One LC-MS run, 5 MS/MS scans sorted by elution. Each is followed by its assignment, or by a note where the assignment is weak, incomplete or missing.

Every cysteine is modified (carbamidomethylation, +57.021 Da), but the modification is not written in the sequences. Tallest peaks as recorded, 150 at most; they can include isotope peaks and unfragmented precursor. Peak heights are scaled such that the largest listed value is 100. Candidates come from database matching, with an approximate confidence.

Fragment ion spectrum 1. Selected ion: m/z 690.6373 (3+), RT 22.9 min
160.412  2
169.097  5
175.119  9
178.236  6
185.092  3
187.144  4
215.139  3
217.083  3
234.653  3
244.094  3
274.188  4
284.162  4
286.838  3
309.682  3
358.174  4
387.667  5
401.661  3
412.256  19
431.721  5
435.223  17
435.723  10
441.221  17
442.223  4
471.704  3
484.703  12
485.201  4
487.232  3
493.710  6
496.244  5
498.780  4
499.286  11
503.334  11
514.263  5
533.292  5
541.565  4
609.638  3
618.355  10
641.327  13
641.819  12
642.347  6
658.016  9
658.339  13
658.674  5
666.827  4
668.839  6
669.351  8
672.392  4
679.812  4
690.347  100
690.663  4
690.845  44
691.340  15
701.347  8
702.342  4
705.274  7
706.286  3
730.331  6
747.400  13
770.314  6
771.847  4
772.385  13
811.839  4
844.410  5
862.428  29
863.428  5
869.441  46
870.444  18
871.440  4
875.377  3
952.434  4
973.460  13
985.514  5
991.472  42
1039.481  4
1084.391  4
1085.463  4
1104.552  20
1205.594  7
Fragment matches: 412.256 [y_4]; 499.286 [y_5]; 701.347 [y_7]; 772.385 [y_8]; 869.441 [y_9]; 435.223 [y_9²⁺]; 668.839 [y_14-H3PO4²⁺]; 441.221 [b_4-H3PO4]; 705.274 [b_6-H3PO4]; 1084.391 [b_9-H2O]; 679.812 [b_13-H3PO4²⁺]; 435.723 [y_9²⁺ iso1]; 442.223 [b_4-H3PO4 iso1]; 870.444 [y_9 iso1]; 871.440 [y_9 iso2]
Plausible peptides:
1) RSS[Phospho]QPS[Phospho]PTTVPASDSPPAK | weak, 60%
2) RS[Phospho]SQPS[Phospho]PTTVPASDSPPAK | very weak, 35%
The fragments leave the site open.
Organism: Mus musculus; Precursor neutral mass: 2068.890 Da

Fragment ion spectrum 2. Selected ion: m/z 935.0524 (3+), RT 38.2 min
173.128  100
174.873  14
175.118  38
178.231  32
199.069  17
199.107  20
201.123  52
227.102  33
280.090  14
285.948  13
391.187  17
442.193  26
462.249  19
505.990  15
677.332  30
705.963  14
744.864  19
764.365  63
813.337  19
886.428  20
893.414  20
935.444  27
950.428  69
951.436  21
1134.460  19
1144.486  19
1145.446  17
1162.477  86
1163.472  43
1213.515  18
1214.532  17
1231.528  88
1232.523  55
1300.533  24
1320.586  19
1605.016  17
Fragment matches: 175.118 [y_1]; 462.249 [y_3]; 677.332 [y_5]; 764.365 [y_6]; 893.414 [y_7]; 950.428 [y_8]; 201.123 [b_2]; 1231.528 [y_11-H3PO4]; 173.128 [a_2]; 199.107 [internal-EP-CO]; 227.102 [internal-EP]; 442.193 [internal-PESQ]; 951.436 [y_8 iso1]; 1232.523 [y_11-H3PO4 iso1]
Plausible peptides:
1) SLEPESQQSSAENSPS[Phospho]DGESSQTWR | strong, 85%
Organism: Mus musculus; Precursor neutral mass: 2802.135 Da

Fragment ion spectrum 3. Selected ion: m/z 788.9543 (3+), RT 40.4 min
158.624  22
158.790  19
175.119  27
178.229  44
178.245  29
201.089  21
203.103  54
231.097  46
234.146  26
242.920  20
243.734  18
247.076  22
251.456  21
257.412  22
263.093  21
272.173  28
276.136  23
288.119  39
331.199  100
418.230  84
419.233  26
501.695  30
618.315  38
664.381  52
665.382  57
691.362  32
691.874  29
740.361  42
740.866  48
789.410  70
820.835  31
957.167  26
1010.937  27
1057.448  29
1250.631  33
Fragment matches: 234.146 [y_2]; 331.199 [y_3]; 418.230 [y_4]; 618.315 [y_6]; 231.097 [b_2]; 288.119 [b_3]; 203.103 [a_2]; 419.233 [y_4 iso1]
Plausible peptides:
1) TEGYAAFQEDS[Phospho]S[Phospho]GDEAESPSK | moderate, 80%
Precursor neutral mass: 2363.841 Da

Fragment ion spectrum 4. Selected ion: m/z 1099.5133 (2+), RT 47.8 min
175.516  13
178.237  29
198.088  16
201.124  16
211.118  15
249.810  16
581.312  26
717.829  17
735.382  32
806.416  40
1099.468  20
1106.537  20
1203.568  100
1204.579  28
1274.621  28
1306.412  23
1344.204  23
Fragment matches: 581.312 [y_5]; 735.382 [y_7]; 806.416 [y_8]; 1106.537 [y_12]; 1203.568 [y_13]; 1274.621 [y_14]; 201.124 [b_2]; 1204.579 [y_13 iso1]
Plausible peptides:
1) TVNTVES[Phospho]LAPGGADAPGPAEHK | weak, 50%
2) TVNT[Phospho]VESLAPGGADAPGPAEHK | weak, 40%
The fragments leave the site open.
Organism: Mus musculus; Precursor neutral mass: 2197.012 Da

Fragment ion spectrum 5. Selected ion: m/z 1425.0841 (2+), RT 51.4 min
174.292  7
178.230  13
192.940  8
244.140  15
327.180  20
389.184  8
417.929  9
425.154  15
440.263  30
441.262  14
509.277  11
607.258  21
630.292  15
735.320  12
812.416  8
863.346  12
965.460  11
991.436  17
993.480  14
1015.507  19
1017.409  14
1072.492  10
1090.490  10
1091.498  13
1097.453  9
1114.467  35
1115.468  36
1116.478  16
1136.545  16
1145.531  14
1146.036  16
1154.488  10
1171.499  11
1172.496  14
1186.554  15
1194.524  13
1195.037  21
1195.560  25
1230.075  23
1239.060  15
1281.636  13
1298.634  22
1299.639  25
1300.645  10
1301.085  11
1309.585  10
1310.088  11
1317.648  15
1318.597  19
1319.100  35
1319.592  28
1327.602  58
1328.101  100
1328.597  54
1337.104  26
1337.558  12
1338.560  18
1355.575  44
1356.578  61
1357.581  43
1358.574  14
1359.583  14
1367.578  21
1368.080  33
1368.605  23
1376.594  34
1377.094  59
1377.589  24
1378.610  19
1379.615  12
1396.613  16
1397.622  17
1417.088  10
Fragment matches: 863.346 [y_7]; 1017.409 [y_9]; 1114.467 [y_10]; 1171.499 [y_11]; 1355.575 [y_13]; 425.154 [b_3]; 1337.558 [y_13-H2O]; 327.180 [b_3-H3PO4]; 440.263 [b_4-H3PO4]; 607.258 [b_5-H3PO4]; 735.320 [b_6-H3PO4]; 1396.613 [b_13-H3PO4]; 441.262 [b_4-H3PO4 iso1]; 1115.468 [y_10 iso1]; 1116.478 [y_10 iso2]; 1172.496 [y_11 iso1]; 1338.560 [y_13-H2O iso1]; 1356.578 [y_13 iso1]; 1357.581 [y_13 iso2]; 1358.574 [y_13 iso3]; 1397.622 [b_13-H3PO4 iso1]
Plausible peptides:
1) S[Phospho]RTLS[Phospho]QSSESGTLPSGPPGHTMEVSC | weak, 60%
2) S[Phospho]RTLSQSSESGT[Phospho]LPSGPPGHTMEVSC | very weak, 10%
3) S[Phospho]RTLSQSS[Phospho]ESGTLPSGPPGHTMEVSC | very weak, 5%
The fragments leave the site open.
Precursor neutral mass: 2848.154 Da

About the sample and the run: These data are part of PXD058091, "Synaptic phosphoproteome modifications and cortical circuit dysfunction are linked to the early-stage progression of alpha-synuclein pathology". The sample derives from Mus musculus. Recorded for this sample: strain: C57; material: sensorimotor cortex homogenate; treatment: alpha-synuclein preformed fibrils; time: 3 months post-injection; extract: phosphopeptide enrichment (PolyMAC). The peptides come from proteins digested with trypsin. MS instrument: Orbitrap Fusion Lumos | fragmentation: HCD.